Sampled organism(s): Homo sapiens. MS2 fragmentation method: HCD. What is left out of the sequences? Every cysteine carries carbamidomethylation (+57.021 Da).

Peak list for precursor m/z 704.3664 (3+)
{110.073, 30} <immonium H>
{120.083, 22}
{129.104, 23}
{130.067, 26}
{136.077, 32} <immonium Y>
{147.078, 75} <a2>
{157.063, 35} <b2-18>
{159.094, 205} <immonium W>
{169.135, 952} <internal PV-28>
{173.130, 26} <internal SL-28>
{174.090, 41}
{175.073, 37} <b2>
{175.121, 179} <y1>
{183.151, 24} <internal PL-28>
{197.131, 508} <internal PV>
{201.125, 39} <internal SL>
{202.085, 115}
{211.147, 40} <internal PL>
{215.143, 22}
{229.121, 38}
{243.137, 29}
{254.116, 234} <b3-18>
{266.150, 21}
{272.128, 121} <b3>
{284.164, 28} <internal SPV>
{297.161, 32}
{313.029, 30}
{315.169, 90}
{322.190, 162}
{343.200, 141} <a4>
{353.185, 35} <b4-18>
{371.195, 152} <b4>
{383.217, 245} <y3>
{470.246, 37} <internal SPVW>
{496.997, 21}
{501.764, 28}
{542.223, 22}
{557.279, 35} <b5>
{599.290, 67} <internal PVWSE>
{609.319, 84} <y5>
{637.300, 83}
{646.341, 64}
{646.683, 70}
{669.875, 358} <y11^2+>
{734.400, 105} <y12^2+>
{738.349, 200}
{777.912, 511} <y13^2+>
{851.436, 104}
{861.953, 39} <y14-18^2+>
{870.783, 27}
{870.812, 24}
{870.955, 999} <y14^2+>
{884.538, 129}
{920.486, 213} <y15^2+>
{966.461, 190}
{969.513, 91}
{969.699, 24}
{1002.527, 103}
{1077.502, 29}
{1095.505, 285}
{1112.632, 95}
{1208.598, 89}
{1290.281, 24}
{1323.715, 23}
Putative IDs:
  SSPVWSEPLYSLRPEHAR	0.99
Modifications: none; Chemical formula: C95H143N27O28; Theoretical neutral mass: 2110.0596 Da; Error: +8.4 ppm; Matched intensity: 70%; Cleavages seen: 9 of 17; Protein's organism: Homo sapiens; Residues whose order the peaks leave open: P8-R13, P14-E15, H16-A17